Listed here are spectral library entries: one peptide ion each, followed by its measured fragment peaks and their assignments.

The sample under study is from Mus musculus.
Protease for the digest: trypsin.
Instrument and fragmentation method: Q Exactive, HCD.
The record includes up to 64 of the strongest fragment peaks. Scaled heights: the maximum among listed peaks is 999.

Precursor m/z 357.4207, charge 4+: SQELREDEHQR
101.0708, int 98 immonium Q
102.0549, int 259 immonium E
104.1069, int 152
105.0657, int 274
110.0711, int 999 immonium H
112.0868, int 182 immonium R-NH3
115.0863, int 186
116.0704, int 70
129.1018, int 382
130.0857, int 117
147.1121, int 113
175.1183, int 468 y1+
181.0600, int 86
197.1275, int 131
205.7806, int 183
205.7928, int 293
205.9144, int 79
215.1383, int 104
216.0971, int 79 b2+
220.6211, int 447 y3++
221.1027, int 225
225.1224, int 70
249.0969, int 220 int(EH-H2O)
253.1654, int 85
267.1078, int 75 int(EH)
267.6233, int 228
276.1369, int 619 y4-H2O++
285.1422, int 149 y4++
286.1503, int 357 y2-NH3+
303.1766, int 839 y2+
312.8580, int 93
315.8463, int 86
321.9755, int 73
333.8576, int 130
341.4060, int 231
341.6587, int 125
344.8163, int 98
344.9917, int 146
361.5151, int 189 y8+++
377.1794, int 69
397.6680, int 80
398.1714, int 110 y6-H2O++
398.5260, int 131
401.1773, int 136 int(RED)
404.5297, int 164 y9+++
435.5356, int 127
440.2354, int 285 y3+
441.2098, int 143
441.5410, int 438
464.2372, int 98
476.7141, int 135 y7-NH3++
485.2270, int 107 y7++
499.7552, int 105
510.2661, int 148
514.2607, int 182 int(LRED)
541.7690, int 170 y8++
569.2769, int 129 y4+
625.2900, int 153
643.3035, int 205
682.3489, int 118
754.3332, int 529
772.3473, int 71
855.3845, int 81
883.3758, int 169
Confidence: 99%

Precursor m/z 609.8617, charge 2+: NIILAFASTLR
85.0439, int 18
86.0965, int 371 immonium L/I
87.0554, int 10 a1+
88.0393, int 16
97.6082, int 17
110.1726, int 14
110.1769, int 12
119.0488, int 48
120.0802, int 46 immonium F
129.1016, int 10
133.0853, int 10
136.0749, int 28
141.1014, int 53
155.1170, int 109
158.0916, int 14 y1-NH3+
175.1180, int 109 y1+
183.1119, int 95
185.1277, int 11 int(LA)
186.1223, int 13
199.1795, int 88 int(II-CO)
200.1384, int 999 a2+
204.4537, int 157
210.8780, int 14
215.1380, int 12 int(TL)
219.1119, int 11 int(AF)
223.1073, int 11
227.1742, int 66 int(II)
228.1333, int 618 b2+
228.8887, int 29
232.0046, int 14
271.1755, int 23 y2-NH3+
282.1800, int 15
288.2023, int 18 y2+
296.1960, int 14
298.2111, int 20 int(ILA)
299.1700, int 25
302.8873, int 17
313.2216, int 19 a3+
323.2059, int 18 b3-H2O+
324.1908, int 20 b3-NH3+
332.1946, int 11 int(LAF)
336.8017, int 13
341.2171, int 259 b3+
384.2601, int 16
389.2485, int 22 y3+
394.5918, int 16
412.2538, int 26
454.3006, int 29 b4+
476.2814, int 84 y4+
508.3116, int 11 b5-NH3+
525.3376, int 11 b5+
530.2911, int 11 y5-NH3+
547.3180, int 120 y5+
677.3613, int 14 y6-NH3+
694.3856, int 280 y6+
765.4219, int 463 y7+
834.4816, int 12
860.4944, int 13 y8-H2O+
878.5058, int 549 y8+
991.5894, int 489 y9+
1114.6575, int 40
Confidence: 99%

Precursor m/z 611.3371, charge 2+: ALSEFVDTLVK
86.0966, int 788 immonium L/I
87.0443, int 58
89.0598, int 268
102.0548, int 41 immonium E
104.1068, int 39
110.0712, int 36
111.0439, int 30
120.0804, int 183 immonium F
126.0545, int 26
129.1018, int 70 y1-H2O+
130.0644, int 23
130.0858, int 71 y1-NH3+
133.0854, int 207
136.0753, int 38
147.1122, int 122 y1+
154.0491, int 68
155.0695, int 26
157.1329, int 999 a2+
171.0759, int 56
173.1277, int 22 int(LS-CO)
175.1183, int 24
177.1112, int 42
183.1119, int 23 int(LS-H2O)
185.1277, int 320 b2+
187.1432, int 25 int(TL-CO)
189.0862, int 149 int(SE-CO)
199.0701, int 42 int(SE-H2O)
201.1225, int 34 int(LS)
204.8421, int 193
215.1019, int 22 int(VD)
215.1381, int 39 int(TL)
217.0811, int 212 int(SE)
219.1487, int 50 int(FV-CO)
246.1801, int 81 y2+
247.1426, int 24 int(FV)
254.1489, int 65 b3-H2O+
272.1587, int 60 b3+
277.1177, int 22 int(EF)
312.1540, int 62 int(LSE-H2O)
316.1488, int 23 int(VDT)
330.1630, int 46 int(LSE)
346.1386, int 26 int(SEF-H2O)
359.2642, int 62 y3+
362.1680, int 40 int(FVD)
364.1486, int 93 int(SEF)
383.1911, int 31 b4-H2O+
411.2237, int 26
429.2331, int 51 int(VDTL)
445.2065, int 39
460.3116, int 120 y4+
463.2173, int 60 int(SEFV)
558.2907, int 35
575.3386, int 150 y5+
576.2991, int 25
661.2825, int 39
674.4061, int 141 y6+
679.2880, int 37
774.3663, int 45
792.3755, int 23
804.8859, int 26
821.4738, int 218 y7+
950.5138, int 52 y8+
1019.5408, int 27 y9-H2O+
1037.5477, int 227 y9+
Confidence: 99%

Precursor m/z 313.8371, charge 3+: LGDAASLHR
70.0654, int 166
72.0811, int 106
84.0444, int 39
84.0809, int 124
86.0965, int 999 immonium L/I
86.0994, int 43
88.0393, int 31 immonium D
100.7518, int 29
110.0711, int 65 immonium H
112.0867, int 45 immonium R-NH3
115.0862, int 62
120.0803, int 92
123.9639, int 127
127.0498, int 108
129.1017, int 53
136.0748, int 34
139.0859, int 34
143.0810, int 38
145.0602, int 52
158.0920, int 33 y1-NH3+
159.0757, int 93
173.0551, int 63
175.1180, int 275 y1+
187.0709, int 65
200.8722, int 76
201.1199, int 28
207.0676, int 268
244.0915, int 117 int(GDA)
262.8726, int 47
263.2070, int 57
266.3398, int 32
267.8776, int 32
267.9275, int 33
269.8573, int 67
274.3354, int 89
275.3434, int 43
277.3428, int 69
283.3400, int 205
285.8521, int 37
285.8880, int 84
288.3340, int 85
288.8371, int 98
292.1674, int 89 y5++
292.1844, int 30
295.8361, int 282
295.9637, int 31
297.3384, int 54
297.8420, int 66
298.1619, int 34
302.3305, int 35
302.8792, int 165
311.3356, int 63
312.1767, int 103 y2+
327.6868, int 78 y6++
331.8560, int 29
425.2604, int 77 y3+
486.3587, int 41
498.0531, int 35
512.2919, int 330 y4+
551.2701, int 31
583.3286, int 160 y5+
654.3652, int 77 y6+
688.4367, int 47
688.4965, int 36
Confidence: 99%

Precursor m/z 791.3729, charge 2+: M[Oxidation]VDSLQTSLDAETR
110.0711, int 49
110.0962, int 64
129.1015, int 52
130.0319, int 42
136.0750, int 90
138.0911, int 50
155.1172, int 274
173.0917, int 38
173.1276, int 60
175.1181, int 185 y1+
183.1119, int 94 b2-CH4SO+
203.0651, int 42 int(DS)
219.1154, int 999 a2+
230.1135, int 46 int(QT)
246.1552, int 42
247.1102, int 508 b2+
270.1077, int 67
276.1657, int 309 y2+
287.1776, int 37
288.2018, int 79
298.1384, int 160 b3-CH4SO+
302.8681, int 89
302.8891, int 75
312.1179, int 54
316.1497, int 75 int(DSL)
330.1817, int 37
344.1263, int 39 b3-H2O+
362.1368, int 365 b3+
385.1700, int 91 b4-CH4SO+
405.2079, int 99 y3+
430.1990, int 69
431.1580, int 157 b4-H2O+
445.1744, int 45
449.1685, int 285 b4+
463.1860, int 39
476.2453, int 475 y4+
480.2436, int 58
516.2449, int 66
534.2598, int 67 a5+
544.2416, int 106 b5-H2O+
562.2515, int 65 b5+
591.2731, int 179 y5+
686.0887, int 47
686.1565, int 90
704.3553, int 177 y6+
723.3453, int 48
759.3706, int 40 p-CH4SO++
764.3884, int 49
773.3329, int 66
782.3433, int 38
874.4210, int 46 y8-H2O+
892.4342, int 816 y8+
1002.4839, int 167 y9-H2O+
1003.4704, int 308 y9-NH3+
1020.3815, int 41
1020.4949, int 713 y9+
1133.5802, int 273 y10+
1203.5896, int 42 y11-NH3+
1220.6077, int 342 y11+
1317.6281, int 69 y12-H2O+
1318.6071, int 56 y12-NH3+
1335.6355, int 550 y12+
1434.6927, int 36 y13+
1445.6902, int 80
Confidence: 99%